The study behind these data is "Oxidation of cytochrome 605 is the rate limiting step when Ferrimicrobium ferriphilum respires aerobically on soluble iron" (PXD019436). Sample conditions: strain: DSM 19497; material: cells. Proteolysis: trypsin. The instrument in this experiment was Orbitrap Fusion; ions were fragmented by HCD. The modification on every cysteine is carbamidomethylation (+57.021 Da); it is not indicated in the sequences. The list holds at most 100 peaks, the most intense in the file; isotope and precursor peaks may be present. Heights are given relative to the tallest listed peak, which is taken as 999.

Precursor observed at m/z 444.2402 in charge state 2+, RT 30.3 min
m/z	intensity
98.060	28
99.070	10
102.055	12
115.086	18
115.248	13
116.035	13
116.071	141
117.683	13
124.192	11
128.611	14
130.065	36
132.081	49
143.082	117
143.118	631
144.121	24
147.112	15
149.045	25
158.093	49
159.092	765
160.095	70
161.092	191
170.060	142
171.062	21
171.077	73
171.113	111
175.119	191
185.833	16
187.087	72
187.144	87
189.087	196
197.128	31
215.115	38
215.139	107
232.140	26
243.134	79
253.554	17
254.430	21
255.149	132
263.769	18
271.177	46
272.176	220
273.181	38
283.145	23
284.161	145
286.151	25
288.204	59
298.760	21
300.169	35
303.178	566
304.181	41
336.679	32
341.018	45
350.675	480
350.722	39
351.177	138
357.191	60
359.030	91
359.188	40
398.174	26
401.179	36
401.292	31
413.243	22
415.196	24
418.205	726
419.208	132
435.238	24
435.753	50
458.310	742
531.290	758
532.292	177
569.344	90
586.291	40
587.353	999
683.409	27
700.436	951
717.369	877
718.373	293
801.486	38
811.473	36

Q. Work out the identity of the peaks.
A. {"717.369": "y6", "159.092": "immonium W", "531.290": "y5", "418.205": "y4", "143.118": "a2", "303.178": "y3", "350.675": "y6-NH3^2", "718.373": "y6 M+1", "272.176": "int(IW-CO)", "175.119": "y1", "532.292": "y5 M+1", "351.177": "y6-NH3^2 M+1", "419.208": "y4 M+1", "171.113": "b2", "160.095": "immonium W M+1", "357.191": "b3", "158.093": "y1-NH3", "304.181": "y3 M+1", "359.188": "y6^2", "273.181": "int(IW-CO) M+1", "215.115": "y2-NH3", "401.179": "y4-NH3", "300.169": "int(IW)", "232.140": "y2", "286.151": "y3-NH3", "144.121": "a2 M+1", "415.196": "int(WLD)", "435.238": "p-H2O^2"}

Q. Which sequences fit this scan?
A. {"GIWLDAGR": "99%"}
Looks chimeric with: STLEGLLR [z=2] - b2 189.087, y2 288.204, y4 458.310, y5 587.353, y6 700.436, y7 801.486